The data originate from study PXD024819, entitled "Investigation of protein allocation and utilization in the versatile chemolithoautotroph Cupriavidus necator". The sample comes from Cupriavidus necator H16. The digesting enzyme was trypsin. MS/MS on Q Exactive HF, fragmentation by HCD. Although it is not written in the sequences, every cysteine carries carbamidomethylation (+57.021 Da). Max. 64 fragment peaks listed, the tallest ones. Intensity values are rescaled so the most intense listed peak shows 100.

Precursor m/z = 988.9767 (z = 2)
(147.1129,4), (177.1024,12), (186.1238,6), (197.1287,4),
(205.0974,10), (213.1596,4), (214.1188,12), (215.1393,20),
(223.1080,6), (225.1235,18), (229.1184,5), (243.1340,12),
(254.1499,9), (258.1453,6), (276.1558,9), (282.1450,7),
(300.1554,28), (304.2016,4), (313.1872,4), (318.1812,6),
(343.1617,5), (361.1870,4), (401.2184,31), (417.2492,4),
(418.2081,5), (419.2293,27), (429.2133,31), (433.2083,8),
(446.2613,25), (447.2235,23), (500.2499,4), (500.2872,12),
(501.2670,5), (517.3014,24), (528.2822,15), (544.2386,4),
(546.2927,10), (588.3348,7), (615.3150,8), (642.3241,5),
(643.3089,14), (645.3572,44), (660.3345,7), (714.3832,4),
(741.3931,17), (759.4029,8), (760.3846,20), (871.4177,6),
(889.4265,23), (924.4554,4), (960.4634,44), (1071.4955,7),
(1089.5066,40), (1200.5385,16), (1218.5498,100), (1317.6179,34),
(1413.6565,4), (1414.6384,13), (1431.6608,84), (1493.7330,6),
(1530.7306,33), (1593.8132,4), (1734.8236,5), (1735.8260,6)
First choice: ELGFVNVEEAEDGAAGLEK
Assignment confidence: 99%
Next best: none
Mods: none
Formula: C85H133N21O33
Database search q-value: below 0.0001
Protein: Chemotaxis protein CheY (cheY1, Q0K4M9)
Protein's organism: Cupriavidus necator
Observed mass: 1975.939 Da
Peak annotations:
  1218.5498 y12
  1431.6608 y14
  960.4634 y10
  645.3572 y7
  1089.5066 y11
  1317.6179 y13
  1530.7306 y15
  429.2133 b4-H2O
  300.1554 b3
  419.2293 a4
  446.2613 y4
  517.3014 y5
  447.2235 b4
  889.4265 y9
  760.3846 y8
  215.1393 a2
  225.1235 b2-H2O
  741.3931 b7-H2O
  1200.5385 b11-NH3
  528.2822 b5-H2O
  643.3089 b6-NH3
  1414.6384 y14-NH3
  177.1024 internal GF-CO
  214.1188 internal VN
  243.1340 b2
  546.2927 b5
  205.0974 internal GF
  276.1558 y2
  759.4029 b7
  1071.4955 b10-NH3
  282.1450 b3-H2O
  660.3345 b6
  588.3348 y6
  258.1453 y2-H2O
  1735.8260 y17 M+1
  186.1238 internal VN-CO
  318.1812 internal LGF
  871.4177 b8-NH3
  1734.8236 y17
  418.2081 internal GFVN
  343.1617 internal NVE
  642.3241 b6-H2O
  229.1184 internal VE
  1413.6565 y14-H2O
  924.4554 y18(2+)
  313.1872 internal VNV
  147.1129 y1
  417.2492 internal LGFV
  361.1870 internal FVN